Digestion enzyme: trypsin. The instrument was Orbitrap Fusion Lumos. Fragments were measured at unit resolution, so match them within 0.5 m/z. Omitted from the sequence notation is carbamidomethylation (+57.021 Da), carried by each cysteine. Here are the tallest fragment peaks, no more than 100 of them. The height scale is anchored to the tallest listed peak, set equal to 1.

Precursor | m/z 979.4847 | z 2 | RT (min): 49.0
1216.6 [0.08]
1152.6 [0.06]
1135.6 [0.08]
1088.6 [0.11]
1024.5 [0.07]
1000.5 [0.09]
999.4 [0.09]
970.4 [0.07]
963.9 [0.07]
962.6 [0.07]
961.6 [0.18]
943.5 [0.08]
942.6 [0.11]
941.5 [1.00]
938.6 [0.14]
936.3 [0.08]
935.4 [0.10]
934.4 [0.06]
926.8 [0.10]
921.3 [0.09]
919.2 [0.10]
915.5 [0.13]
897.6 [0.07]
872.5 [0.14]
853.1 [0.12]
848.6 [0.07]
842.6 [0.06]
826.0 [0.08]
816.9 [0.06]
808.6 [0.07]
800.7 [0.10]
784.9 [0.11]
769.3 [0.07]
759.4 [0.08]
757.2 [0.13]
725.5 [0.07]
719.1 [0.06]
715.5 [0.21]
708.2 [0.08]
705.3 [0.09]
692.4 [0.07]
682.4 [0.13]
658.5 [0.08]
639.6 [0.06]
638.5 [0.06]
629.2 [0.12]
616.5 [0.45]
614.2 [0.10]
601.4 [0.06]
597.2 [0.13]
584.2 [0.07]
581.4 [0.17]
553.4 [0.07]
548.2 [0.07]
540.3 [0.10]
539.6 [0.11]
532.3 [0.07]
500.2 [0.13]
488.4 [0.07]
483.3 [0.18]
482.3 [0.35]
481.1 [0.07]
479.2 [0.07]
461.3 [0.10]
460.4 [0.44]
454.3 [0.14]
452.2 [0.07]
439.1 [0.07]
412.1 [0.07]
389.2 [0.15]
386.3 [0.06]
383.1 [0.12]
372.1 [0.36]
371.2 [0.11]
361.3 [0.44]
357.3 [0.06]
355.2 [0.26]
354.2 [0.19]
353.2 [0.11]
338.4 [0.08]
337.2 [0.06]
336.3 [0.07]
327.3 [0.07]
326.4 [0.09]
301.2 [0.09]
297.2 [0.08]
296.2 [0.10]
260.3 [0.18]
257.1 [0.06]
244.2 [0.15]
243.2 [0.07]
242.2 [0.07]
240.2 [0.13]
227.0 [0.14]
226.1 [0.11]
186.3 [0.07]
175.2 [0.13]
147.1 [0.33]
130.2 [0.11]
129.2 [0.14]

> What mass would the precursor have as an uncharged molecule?
1956.955 Da, where the mass equals 2 times (m/z − 1.00728).

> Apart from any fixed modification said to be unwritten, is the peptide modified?
Yes, it carries oxidation on M9.

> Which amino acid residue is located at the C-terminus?
Lysine [K].

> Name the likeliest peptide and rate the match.
1. QDQQGGQQM[+15.9949]PEVGVVTLK: 0.99

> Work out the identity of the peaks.
y_1 at 147.1, y_2 at 260.3, y_3 at 361.3, y_4 at 460.4, y_6 at 616.5, y_7 at 715.5, y_9 at 941.5, y_10 at 1088.6, y_11 at 1216.6, y_17++ at 915.5, b_2 at 244.2, b_3 at 372.1, b_4 at 500.2, b_6 at 614.2, y_1-H2O at 129.2, y_2-H2O at 242.2, b_2-H2O at 226.1, b_2-NH3 at 227.0, b_3-H2O at 354.2, b_3-NH3 at 355.2, b_4-H2O at 482.3, b_5-NH3 at 540.3, b_6-NH3 at 597.2, b_7-NH3 at 725.5, b_9-H2O at 999.4, b_9-NH3 at 1000.5, y_4 M+1 at 461.3, y_9 M+1 at 942.6

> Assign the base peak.
m/z 941.5 is due to y_9, that is, the last 9 residues (PEVGVVTLK), charge 1+.

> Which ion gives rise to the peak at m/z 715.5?
Ion y_7 is the peak at m/z 715.5: the last 7 residues (VGVVTLK), charge 1+.

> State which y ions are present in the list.
y1, y2, y3, y4, y6, y7, y9, y10, y11 and y17.

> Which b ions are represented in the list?
b2, b3, b4 and b6.